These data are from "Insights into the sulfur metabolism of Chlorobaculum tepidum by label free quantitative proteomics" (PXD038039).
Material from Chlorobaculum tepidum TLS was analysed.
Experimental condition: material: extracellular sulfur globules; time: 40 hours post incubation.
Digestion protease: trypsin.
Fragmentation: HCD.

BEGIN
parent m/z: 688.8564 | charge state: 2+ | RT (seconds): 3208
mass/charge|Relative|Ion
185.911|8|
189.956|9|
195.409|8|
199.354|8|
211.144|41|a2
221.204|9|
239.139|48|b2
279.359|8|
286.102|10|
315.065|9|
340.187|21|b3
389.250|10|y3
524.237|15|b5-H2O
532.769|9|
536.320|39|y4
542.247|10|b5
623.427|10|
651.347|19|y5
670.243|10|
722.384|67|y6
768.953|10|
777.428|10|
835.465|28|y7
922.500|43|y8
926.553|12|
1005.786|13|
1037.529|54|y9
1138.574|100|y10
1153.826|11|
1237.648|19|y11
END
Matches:
- (ac)-PVTDSIADFITR [high]
Formula: C61H97N15O21
Monoisotopic mass: 1375.6983 Da
Bond coverage: 9 of 11
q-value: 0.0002
Organism: Chlorobaculum tepidum
Observed mass: 1375.698 Da
Residues whose order the peaks leave open: I10-R12